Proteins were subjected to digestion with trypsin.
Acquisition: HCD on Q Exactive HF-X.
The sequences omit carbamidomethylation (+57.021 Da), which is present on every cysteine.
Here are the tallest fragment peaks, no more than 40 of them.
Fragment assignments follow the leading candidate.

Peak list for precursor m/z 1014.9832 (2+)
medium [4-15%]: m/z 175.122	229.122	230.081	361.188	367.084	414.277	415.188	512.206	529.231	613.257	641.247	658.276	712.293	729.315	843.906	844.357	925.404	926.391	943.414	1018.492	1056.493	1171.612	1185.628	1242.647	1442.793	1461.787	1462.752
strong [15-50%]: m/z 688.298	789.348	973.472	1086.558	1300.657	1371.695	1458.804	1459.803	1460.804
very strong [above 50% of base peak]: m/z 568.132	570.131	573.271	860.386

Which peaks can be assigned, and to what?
[(175.122, "y1"), (230.081, "int. DN"), (361.188, "y3"), (415.188, "b4"), (512.206, "b5-17"), (529.231, "b5"), (573.271, "y5"), (641.247, "b6-17"), (658.276, "b6"), (688.298, "y6"), (712.293, "b7-17"), (729.315, "b7"), (789.348, "y7"), (860.386, "y8"), (925.404, "b9-18"), (926.391, "b9-17"), (943.414, "b9"), (973.472, "y9"), (1056.493, "b10"), (1086.558, "y10"), (1185.628, "y11"), (1300.657, "y12"), (1371.695, "y13")]

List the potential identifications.
LGEDNEADVLLATDPDADR 0.99

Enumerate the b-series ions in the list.
b4, b5, b6, b7, b9 and b10.